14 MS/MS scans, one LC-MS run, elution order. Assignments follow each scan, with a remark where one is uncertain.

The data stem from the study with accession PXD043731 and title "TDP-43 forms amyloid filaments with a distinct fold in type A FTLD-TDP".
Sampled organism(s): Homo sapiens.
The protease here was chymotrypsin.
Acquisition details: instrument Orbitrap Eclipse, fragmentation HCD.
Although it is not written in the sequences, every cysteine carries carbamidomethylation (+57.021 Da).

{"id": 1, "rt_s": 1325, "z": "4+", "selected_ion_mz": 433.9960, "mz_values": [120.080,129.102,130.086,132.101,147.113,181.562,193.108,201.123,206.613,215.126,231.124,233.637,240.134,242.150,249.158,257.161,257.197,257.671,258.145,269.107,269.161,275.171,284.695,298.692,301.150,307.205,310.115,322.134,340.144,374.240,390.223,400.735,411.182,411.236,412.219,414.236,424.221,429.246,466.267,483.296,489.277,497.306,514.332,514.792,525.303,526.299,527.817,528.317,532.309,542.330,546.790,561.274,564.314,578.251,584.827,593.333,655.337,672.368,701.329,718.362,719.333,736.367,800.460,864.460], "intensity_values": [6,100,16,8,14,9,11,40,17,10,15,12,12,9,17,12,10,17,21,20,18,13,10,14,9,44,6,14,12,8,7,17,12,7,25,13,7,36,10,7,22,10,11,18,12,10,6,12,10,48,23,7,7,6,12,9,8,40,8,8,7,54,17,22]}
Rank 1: KKGDIVDIKGM[Oxidation]GTVQK
P(correct): 99%
Calculated mass: 1731.9553 Da
Order not fixed by the main ion series: G3-D4, G12-T13
Fragment ions:
129.102  b2 2+
130.086  y1-NH3
147.113  y1
201.123  int. TV
206.613  b4-NH3 2+
215.126  b4 2+
257.161  y2-H2O
257.197  b2
258.145  y2-NH3
275.171  y2
301.150  int. KGD
374.240  y3
411.236  b4-H2O
412.219  b4-NH3
414.236  int. KGDI
424.221  y8-NH3 2+
429.246  b4
489.277  y9 2+
514.332  a5
514.792  y10-CH4SO 2+
525.303  b5-NH3
527.817  b10 2+
532.309  y5
542.330  b5
546.790  y10 2+
672.368  y7-CH4SO
718.362  y7-H2O
719.333  y7-NH3
736.367  y7
800.460  y8-CH4SO
864.460  y8

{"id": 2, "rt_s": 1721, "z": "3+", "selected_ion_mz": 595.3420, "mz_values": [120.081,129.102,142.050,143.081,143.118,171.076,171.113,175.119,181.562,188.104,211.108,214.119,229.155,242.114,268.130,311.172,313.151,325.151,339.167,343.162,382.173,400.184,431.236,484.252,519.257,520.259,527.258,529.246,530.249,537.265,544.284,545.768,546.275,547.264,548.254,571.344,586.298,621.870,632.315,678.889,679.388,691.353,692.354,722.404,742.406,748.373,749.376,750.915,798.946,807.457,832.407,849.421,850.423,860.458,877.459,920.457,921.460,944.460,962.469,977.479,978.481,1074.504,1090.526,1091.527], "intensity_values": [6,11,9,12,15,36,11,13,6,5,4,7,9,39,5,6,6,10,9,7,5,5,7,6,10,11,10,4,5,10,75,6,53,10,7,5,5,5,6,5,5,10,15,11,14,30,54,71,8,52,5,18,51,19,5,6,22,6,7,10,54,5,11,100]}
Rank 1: AVIGSNTVVEAKGQRVR
P(correct): 99%
Calculated mass: 1783.0064 Da
Order not fixed by the main ion series: A1-V2, V9-V16
Fragment ions:
143.118  a2
171.113  b2
175.119  y1
571.344  y10 2+
621.870  y11 2+
678.889  y12 2+
679.388  y12 2+ iso1
722.404  y13 2+
742.406  b8
750.915  y14 2+
798.946  y15-NH3 2+
807.457  y15 2+

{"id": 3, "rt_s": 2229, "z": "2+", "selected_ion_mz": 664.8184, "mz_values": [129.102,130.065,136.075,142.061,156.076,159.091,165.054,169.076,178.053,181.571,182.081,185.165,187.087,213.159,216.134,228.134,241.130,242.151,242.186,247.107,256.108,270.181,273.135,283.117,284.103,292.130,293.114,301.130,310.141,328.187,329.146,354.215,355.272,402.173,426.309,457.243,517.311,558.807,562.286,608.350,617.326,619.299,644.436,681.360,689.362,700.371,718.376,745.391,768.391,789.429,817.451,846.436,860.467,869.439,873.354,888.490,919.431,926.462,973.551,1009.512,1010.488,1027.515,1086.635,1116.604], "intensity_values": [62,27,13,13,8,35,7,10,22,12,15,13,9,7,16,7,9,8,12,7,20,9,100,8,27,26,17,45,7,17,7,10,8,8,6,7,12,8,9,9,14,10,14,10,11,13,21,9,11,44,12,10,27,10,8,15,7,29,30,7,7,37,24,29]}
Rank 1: NWTGTSKSGVQY isolated at M+1
P(correct): 99%
Calculated mass: 1326.6204 Da
Order not fixed by the main ion series: N1-W2, K7-G9
Fragment ions:
136.075  imm(Y)
159.091  imm(W)
182.081  y1
273.135  a2
283.117  b2-H2O
284.103  b2-NH3
292.130  y2-H2O
293.114  y2-NH3
301.130  b2
310.141  y2
681.360  y6
768.391  y7
869.439  y8
919.431  b9
926.462  y9
1010.488  y10-NH3
1027.515  y10

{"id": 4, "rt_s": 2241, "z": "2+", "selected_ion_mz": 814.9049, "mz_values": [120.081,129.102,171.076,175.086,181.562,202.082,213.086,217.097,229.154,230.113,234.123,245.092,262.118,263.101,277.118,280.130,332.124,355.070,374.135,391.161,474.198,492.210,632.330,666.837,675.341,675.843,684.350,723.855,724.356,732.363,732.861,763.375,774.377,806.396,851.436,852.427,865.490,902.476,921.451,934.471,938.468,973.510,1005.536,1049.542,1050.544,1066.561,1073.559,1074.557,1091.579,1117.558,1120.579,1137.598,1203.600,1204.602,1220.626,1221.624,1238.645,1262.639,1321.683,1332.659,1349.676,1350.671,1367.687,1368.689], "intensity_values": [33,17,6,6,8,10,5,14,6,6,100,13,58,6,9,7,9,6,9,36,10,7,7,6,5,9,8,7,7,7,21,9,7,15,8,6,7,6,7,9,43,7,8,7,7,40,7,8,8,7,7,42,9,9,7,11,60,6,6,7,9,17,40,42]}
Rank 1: NFETAKSRVTQSNF
P(correct): 99%
Calculated mass: 1627.7954 Da
Order not fixed by the main ion series: N1-F2, V9-Q11
Fragment ions:
120.081  imm(F)
202.082  int. SN
230.113  int. TQ
234.123  a2
245.092  b2-NH3
262.118  b2
263.101  y2-NH3
277.118  int. FE
280.130  y2
374.135  b3-NH3
391.161  b3
474.198  b4-H2O
492.210  b4
675.341  b12 2+
675.843  b12 2+ iso1
684.350  y12 2+
723.855  b13-NH3 2+
724.356  b13-NH3 2+ iso1
732.363  b13 2+
806.396  precursor-NH3 2+
851.436  y7
934.471  b8
938.468  y8
1049.542  y9-NH3
1050.544  y9-NH3 iso1
1066.561  y9
1117.558  b10-NH3
1120.579  y10-NH3
1137.598  y10
1220.626  y11-H2O
1221.624  y11-NH3
1238.645  y11
1262.639  b11
1321.683  a12
1332.659  b12-NH3
1349.676  b12
1350.671  y12-NH3
1367.687  y12
1368.689  y12 iso1

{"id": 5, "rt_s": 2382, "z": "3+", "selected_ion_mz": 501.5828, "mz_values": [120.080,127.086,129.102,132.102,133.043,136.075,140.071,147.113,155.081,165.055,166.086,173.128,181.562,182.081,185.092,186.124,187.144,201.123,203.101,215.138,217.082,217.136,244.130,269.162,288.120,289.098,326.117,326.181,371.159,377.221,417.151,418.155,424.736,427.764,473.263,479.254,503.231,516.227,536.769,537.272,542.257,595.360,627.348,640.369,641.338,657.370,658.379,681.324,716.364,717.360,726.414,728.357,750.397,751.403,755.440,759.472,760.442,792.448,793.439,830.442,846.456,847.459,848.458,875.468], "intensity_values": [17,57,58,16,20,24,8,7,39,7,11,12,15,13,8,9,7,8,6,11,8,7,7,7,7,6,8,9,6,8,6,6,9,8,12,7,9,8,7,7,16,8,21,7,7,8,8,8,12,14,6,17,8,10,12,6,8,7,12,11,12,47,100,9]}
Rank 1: ETSLDTKSVSEGHL
P(correct): 90%
Calculated mass: 1501.7260 Da
Order not fixed by the main ion series: E1-L4, T6-K7, S8-V9, S10-E11
Fragment ions:
132.102  y1
203.101  a2
269.162  y2
326.181  y3
479.254  y9 2+
536.769  y10 2+
537.272  y10 2+ iso1
542.257  y5
728.357  y7

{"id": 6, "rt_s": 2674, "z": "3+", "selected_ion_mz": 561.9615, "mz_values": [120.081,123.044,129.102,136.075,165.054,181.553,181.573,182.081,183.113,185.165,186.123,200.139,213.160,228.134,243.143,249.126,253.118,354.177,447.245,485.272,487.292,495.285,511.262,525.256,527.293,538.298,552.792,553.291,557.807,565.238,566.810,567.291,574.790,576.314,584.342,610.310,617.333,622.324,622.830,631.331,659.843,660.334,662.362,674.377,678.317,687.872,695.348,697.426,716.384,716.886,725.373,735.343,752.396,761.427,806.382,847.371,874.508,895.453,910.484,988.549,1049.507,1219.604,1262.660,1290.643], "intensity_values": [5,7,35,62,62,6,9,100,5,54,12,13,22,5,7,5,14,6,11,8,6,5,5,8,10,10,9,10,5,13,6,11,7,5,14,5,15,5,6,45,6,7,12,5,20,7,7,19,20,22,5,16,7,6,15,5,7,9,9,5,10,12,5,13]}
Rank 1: IVGGKEIPGHSGEIGAY
P(correct): 99%
Calculated mass: 1682.8628 Da
Order not fixed by the main ion series: I1-V2, G3-E6, P8-H10
Fragment ions:
136.075  imm(Y)
182.081  y1
185.165  a2
186.123  int. GK
213.160  b2
243.143  int. GGK
253.118  y2
538.298  b11 2+
557.807  b12-H2O 2+
565.238  int. PGHSGE
566.810  b12 2+
584.342  b6
622.324  b13-H2O 2+
622.830  b13-H2O 2+ iso1
631.331  b13 2+
687.872  b14 2+
697.426  b7
716.384  b15 2+
716.886  b15 2+ iso1
988.549  b10

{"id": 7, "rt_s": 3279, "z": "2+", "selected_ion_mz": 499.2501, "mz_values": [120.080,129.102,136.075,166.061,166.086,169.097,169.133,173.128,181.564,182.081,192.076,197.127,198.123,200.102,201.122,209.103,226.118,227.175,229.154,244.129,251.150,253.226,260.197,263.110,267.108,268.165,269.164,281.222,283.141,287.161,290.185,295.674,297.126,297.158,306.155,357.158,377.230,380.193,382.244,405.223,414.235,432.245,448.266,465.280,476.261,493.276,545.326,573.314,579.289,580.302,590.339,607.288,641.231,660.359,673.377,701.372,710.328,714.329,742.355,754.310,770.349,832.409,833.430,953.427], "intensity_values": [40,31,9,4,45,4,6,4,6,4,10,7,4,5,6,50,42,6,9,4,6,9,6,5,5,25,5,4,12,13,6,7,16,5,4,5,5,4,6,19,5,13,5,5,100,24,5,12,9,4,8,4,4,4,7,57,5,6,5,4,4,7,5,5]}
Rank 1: AHPVAPQMF
P(correct): 99%
Calculated mass: 996.4851 Da
Order not fixed by the main ion series: A1-H2
Fragment ions:
120.080  imm(F)
166.086  y1
169.097  int. AP
169.133  int. PV-CO
197.127  int. PV
198.123  int. PQ-CO
209.103  b2
226.118  int. PQ
268.165  int. PVA
287.161  b6 2+
297.126  y2
297.158  int. APQ
306.155  b3
357.158  int. PQM
377.230  a4
405.223  b4
448.266  a5
476.261  b5
493.276  int. PVAPQ
573.314  b6
673.377  a7
701.372  b7
832.409  b8

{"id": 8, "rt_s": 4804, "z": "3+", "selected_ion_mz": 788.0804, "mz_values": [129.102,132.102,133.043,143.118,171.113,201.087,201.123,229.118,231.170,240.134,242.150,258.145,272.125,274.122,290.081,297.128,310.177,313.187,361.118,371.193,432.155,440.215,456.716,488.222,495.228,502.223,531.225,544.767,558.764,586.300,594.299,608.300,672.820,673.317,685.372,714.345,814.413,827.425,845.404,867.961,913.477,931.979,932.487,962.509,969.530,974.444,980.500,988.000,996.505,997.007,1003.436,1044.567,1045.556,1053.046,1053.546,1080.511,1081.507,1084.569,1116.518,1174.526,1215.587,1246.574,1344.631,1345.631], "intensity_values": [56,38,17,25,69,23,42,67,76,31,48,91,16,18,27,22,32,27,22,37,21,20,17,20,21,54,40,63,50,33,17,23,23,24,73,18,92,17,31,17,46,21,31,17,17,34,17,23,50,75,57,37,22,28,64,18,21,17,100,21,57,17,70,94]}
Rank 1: SGLLEELARN[Deamidated]GQIDKEAVQKY
P(correct): 85%
Not ruled out: none of these 15%
Calculated mass: 2361.2176 Da
Order not fixed by the main ion series: S1-L3, E6-R9, G11-I13, D14-A17, V18-Q19, K20-Y21
Fragment ions:
240.134  b3-H2O
258.145  b3
310.177  y2
913.477  b17 2+
931.979  y16 2+
932.487  y16 2+ iso1
962.509  y8-H2O
969.530  b9
980.500  y8
988.000  y17-NH3 2+
996.505  y17 2+
997.007  y17 2+ iso1
1053.046  y18 2+
1053.546  y18 2+ iso1
1084.569  b10

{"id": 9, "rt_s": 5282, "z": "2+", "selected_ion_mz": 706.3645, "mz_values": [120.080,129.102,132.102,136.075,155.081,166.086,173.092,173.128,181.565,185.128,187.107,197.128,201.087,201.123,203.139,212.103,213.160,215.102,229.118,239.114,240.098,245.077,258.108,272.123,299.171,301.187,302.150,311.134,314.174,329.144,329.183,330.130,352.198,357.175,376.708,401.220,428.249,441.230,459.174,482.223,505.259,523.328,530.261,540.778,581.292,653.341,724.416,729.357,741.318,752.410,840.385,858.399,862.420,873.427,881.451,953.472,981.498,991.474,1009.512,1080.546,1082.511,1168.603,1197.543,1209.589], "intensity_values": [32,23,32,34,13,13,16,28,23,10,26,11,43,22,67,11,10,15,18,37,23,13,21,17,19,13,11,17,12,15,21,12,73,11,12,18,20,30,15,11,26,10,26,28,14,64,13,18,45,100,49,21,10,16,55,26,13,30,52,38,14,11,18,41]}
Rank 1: THLPGFVEQAEAL
P(correct): 99%
Calculated mass: 1410.7143 Da
Order not fixed by the main ion series: T1-H2, P4-F6
Fragment ions:
120.080  imm(F)
132.102  y1
155.081  int. PG
173.092  int. AE-CO
185.128  y2-H2O
201.087  int. AE
201.123  int. VE-CO
203.139  y2
229.118  int. VE
239.114  b2
240.098  int. EQ-H2O
258.108  int. EQ
272.123  int. AEA
302.150  int. PGF
311.134  int. EQA-H2O
314.174  y3-H2O
329.144  int. EQA
352.198  b3
357.175  int. VEQ
376.708  b7 2+
401.220  int. PGFV
441.230  b8 2+
505.259  b9 2+
530.261  int. PGFVE
540.778  b10 2+
653.341  b6
724.416  a7
752.410  b7
881.451  b8
1009.512  b9
1080.546  b10
1209.589  b11

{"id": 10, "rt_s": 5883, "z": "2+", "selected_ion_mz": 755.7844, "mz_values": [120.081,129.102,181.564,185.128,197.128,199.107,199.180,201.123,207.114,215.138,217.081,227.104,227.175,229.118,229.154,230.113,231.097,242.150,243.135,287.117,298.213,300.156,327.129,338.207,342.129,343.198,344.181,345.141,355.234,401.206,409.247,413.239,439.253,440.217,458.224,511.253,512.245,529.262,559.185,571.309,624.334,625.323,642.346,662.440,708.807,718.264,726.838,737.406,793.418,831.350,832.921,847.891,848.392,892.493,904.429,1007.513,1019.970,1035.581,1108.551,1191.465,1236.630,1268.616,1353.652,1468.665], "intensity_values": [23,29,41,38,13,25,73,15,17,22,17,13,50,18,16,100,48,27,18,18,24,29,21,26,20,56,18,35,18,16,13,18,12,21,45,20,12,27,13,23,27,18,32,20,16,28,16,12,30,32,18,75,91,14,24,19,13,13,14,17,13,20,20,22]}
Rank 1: GMMNDMIGNMEHM
P(correct): 65%
Not ruled out: none of these 35%
Fragment ions:
287.117  y2
718.264  y6
831.350  y7
1191.465  y10

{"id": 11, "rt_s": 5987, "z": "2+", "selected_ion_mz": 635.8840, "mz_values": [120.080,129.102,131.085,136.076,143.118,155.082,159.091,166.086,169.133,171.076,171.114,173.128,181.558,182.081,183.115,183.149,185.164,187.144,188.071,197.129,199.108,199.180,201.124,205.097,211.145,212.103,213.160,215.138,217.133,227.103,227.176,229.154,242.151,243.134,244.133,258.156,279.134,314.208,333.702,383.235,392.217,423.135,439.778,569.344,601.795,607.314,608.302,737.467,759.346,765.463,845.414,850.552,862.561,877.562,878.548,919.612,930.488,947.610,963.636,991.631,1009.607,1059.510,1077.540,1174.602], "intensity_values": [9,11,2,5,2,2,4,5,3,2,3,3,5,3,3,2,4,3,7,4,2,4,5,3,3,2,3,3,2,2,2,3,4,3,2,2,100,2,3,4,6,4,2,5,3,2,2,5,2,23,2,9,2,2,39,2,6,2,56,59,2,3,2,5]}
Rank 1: TRLPTPVLLPY isolated at M+1
P(correct): 99%
Calculated mass: 1268.7493 Da
Order not fixed by the main ion series: T1-R2, L3-T5
Fragment ions:
136.076  imm(Y)
169.133  int. PV-CO
171.114  int. PT-CO
182.081  y1
183.149  int. LP-CO
185.164  int. VL-CO
197.129  int. PV
199.108  int. PT
199.180  int. LL-CO
211.145  int. LP
213.160  int. VL
227.176  int. LL
258.156  b2
279.134  y2
333.702  b6 2+
383.235  b7 2+
392.217  y3
439.778  b8 2+
569.344  b5
737.467  a7
765.463  b7
850.552  a8
878.548  b8
963.636  a9
991.631  b9

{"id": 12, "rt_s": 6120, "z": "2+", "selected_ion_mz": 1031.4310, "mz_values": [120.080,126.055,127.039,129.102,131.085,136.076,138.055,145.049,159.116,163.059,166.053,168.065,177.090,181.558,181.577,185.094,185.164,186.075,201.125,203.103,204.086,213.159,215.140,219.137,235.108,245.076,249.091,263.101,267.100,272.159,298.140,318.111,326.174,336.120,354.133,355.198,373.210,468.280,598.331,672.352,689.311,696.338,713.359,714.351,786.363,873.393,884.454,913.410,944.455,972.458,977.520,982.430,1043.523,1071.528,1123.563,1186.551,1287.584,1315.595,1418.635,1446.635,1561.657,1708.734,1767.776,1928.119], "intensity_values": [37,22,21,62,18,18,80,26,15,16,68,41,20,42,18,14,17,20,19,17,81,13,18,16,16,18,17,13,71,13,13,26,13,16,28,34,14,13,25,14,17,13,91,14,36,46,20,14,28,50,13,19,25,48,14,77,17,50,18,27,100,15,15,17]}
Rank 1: NRDVLDCVVDEMDFSTM[Oxidation]
P(correct): 99%
Calculated mass: 2060.8489 Da
Order not fixed by the main ion series: N1-L5
Fragment ions:
120.080  imm(F)
166.053  y1
185.164  int. VL-CO
203.103  y2-CH4SO
213.159  int. VL
235.108  int. FS
245.076  int. DE
249.091  y2-H2O
263.101  int. DF
267.100  y2
336.120  y3-H2O
354.133  y3
598.331  b5
696.338  b6-NH3
713.359  b6
873.393  b7
972.458  b8
1071.528  b9
1186.551  b10
1315.595  b11
1418.635  a12
1446.635  b12
1561.657  b13
1708.734  b14

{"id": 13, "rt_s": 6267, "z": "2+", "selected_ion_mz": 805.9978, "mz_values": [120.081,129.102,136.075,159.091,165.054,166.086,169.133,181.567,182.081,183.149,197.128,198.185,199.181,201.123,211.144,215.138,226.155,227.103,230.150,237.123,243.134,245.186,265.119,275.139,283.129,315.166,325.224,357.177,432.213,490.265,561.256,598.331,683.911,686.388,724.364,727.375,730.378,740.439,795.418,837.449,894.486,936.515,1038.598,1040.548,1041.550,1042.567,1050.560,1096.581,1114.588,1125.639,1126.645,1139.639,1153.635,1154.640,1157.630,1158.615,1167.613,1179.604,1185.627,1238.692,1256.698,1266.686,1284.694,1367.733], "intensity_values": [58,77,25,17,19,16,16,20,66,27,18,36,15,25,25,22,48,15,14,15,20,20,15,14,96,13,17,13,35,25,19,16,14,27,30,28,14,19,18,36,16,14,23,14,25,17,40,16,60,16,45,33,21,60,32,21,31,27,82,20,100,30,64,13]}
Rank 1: KVFDPVPVGVTKVIL
P(correct): 85%
Not ruled out: none of these 15%
Calculated mass: 1609.9807 Da
Order not fixed by the main ion series: K1-D4, P5-V6, P7-V10, K12-V13
Fragment ions:
120.081  imm(F)
211.144  b2-NH3
245.186  y2
490.265  b4
683.911  b13 2+
686.388  b6
1038.598  b10
1139.639  b11

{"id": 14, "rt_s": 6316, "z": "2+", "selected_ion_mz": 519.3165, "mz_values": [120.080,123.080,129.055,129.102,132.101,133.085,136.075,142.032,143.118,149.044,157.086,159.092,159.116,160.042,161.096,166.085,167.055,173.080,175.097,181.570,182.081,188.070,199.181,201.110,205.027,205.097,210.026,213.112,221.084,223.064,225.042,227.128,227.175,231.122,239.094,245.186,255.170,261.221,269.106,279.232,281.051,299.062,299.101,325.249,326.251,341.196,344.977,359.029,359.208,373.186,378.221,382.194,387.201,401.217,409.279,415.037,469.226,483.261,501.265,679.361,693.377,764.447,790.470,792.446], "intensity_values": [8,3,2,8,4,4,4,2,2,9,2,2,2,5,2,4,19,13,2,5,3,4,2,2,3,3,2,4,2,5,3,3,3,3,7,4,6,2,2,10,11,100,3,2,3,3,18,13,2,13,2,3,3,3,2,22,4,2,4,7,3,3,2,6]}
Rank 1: MHLSPILLL isolated at M+1
P(correct): 90%
Calculated mass: 1035.6151 Da
Order not fixed by the main ion series: M1-H2, P5-I6
Fragment ions:
132.101  y1
227.175  y2-H2O
245.186  y2
269.106  b2
382.194  b3
469.226  b4
679.361  b6
764.447  a7
792.446  b7